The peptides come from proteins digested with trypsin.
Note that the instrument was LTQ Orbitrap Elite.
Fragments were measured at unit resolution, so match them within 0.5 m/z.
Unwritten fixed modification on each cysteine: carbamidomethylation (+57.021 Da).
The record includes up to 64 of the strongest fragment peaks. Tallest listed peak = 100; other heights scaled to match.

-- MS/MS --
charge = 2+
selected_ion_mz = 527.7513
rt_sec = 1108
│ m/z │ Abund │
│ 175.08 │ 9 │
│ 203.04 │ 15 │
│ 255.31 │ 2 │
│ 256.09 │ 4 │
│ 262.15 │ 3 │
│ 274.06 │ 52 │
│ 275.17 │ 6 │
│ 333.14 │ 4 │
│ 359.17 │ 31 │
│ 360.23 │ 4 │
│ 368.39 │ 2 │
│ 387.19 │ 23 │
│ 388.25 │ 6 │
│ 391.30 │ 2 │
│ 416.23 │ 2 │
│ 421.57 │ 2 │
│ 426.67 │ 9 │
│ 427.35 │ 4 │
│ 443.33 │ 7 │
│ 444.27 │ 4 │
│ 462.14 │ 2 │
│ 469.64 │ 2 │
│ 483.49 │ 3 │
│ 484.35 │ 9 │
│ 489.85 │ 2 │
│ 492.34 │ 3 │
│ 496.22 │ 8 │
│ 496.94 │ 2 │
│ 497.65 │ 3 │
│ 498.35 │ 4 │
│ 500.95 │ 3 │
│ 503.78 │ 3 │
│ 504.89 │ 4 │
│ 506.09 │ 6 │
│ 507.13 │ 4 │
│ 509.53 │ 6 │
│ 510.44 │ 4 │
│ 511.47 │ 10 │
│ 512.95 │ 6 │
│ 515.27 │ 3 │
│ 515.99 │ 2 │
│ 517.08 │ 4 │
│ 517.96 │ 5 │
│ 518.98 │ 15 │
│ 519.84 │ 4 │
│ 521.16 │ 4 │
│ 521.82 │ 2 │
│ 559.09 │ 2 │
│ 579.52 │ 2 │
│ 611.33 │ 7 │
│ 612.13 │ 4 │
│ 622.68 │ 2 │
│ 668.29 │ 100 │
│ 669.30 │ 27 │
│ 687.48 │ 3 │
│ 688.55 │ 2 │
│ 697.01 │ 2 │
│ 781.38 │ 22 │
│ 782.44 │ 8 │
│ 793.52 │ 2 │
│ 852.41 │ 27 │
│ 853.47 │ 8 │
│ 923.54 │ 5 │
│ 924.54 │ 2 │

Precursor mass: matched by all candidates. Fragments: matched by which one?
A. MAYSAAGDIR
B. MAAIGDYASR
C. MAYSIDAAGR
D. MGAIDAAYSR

MAAIGDYASR (B). b and y ions with a match: 6 for A, 18 for B, 6 for C and 7 for D.

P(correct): 99%
Matched peaks: 262.15 = y2 | 333.14 = y3 | 496.22 = y4 | 611.33 = y5 | 668.29 = y6 | 781.38 = y7 | 852.41 = y8 | 426.67 = y8²⁺ | 923.54 = y9 | 203.04 = b2 | 274.06 = b3 | 387.19 = b4 | 256.09 = b3-H2O | 359.17 = a4 | 416.23 = a5 | 175.08 = y1 or a2 | 518.98 = precursor-H2O²⁺ | 388.25 = b4 isotope | 669.30 = y6 isotope | 782.44 = y7 isotope | 853.47 = y8 isotope | 924.54 = y9 isotope